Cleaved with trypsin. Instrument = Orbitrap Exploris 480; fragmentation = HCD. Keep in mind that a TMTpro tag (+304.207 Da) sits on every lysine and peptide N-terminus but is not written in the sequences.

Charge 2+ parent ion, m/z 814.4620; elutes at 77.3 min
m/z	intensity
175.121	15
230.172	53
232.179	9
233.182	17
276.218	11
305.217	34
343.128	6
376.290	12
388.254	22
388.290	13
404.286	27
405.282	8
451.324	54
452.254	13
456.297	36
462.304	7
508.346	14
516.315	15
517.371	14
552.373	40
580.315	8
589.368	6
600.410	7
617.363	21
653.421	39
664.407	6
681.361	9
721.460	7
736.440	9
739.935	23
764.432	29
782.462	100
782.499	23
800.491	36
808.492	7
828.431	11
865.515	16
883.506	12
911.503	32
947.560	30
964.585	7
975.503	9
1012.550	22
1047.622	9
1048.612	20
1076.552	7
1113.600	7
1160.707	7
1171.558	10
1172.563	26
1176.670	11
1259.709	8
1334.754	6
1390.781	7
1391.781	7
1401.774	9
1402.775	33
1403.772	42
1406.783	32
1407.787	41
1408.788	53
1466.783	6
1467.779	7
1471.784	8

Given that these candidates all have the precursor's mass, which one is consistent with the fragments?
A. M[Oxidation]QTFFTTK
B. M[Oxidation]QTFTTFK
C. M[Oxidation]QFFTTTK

Choose A, M[Oxidation]QTFFTTK. Matches (b and y ions) = 13 for A, 9 for B and 9 for C.

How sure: 99%
Fragment ions:
ion	m/z
precursor-CH4SO++	782.462
y1	451.324
y2	552.373
y3	653.421
y4	800.491
whole tag	305.217
b5-CH4SO	911.503
y5	947.560
b4-CH4SO	764.432
b6-CH4SO	1012.550
b3-CH4SO	617.363
y6	1048.612
b2-CH4SO	516.315
b1	452.254
b4	828.431
y7	1176.670
b3	681.361
b5	975.503
b2	580.315
b6	1076.552
b7-CH4SO	1113.600